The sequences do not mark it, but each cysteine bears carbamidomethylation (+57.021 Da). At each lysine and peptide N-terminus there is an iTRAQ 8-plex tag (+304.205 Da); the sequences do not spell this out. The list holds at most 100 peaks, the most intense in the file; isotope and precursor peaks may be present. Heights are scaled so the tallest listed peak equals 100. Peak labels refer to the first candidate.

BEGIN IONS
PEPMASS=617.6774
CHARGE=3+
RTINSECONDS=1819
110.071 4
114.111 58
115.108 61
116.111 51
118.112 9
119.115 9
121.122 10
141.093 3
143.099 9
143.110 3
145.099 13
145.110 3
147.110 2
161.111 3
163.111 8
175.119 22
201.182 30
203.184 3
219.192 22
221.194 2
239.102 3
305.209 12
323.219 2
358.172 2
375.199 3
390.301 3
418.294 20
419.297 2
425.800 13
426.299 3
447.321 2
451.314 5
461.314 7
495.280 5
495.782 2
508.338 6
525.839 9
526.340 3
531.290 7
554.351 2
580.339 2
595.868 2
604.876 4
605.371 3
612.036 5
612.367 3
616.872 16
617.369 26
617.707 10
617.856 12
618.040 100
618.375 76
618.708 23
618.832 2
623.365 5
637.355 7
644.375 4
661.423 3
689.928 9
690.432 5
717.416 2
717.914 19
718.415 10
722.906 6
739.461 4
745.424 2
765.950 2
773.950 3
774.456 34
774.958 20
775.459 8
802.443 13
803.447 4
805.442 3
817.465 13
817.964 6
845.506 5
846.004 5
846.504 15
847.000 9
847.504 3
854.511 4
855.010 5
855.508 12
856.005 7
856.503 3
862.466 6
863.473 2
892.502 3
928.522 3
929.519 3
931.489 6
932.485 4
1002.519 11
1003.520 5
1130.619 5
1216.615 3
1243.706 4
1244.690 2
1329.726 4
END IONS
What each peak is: 114.111 reporter ion; 115.108 reporter ion; 116.111 reporter ion; 118.112 reporter ion; 119.115 reporter ion; 121.122 reporter ion; 305.209 tag ion; 451.314 y1; 495.280 y7++; 495.782 y7++ M+1; 508.338 y2; 580.339 b3; 623.365 y3; 637.355 b4; 805.442 b6; 862.466 b7; 863.473 b7 M+1; 892.502 y6
Best match: GFAGPAGPP[+15.9949]GVDGK
How sure: 0.40
Measured neutral mass: 1850.010 Da

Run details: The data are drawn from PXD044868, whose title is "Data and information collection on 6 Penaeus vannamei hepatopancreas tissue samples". The sample comes from Penaeus vannamei. The sample: material: hepatopancreas; treatment: white spot syndrome virus infection; time: 12 h post infection. The digesting enzyme was trypsin. Note that the instrument was Q Exactive HF.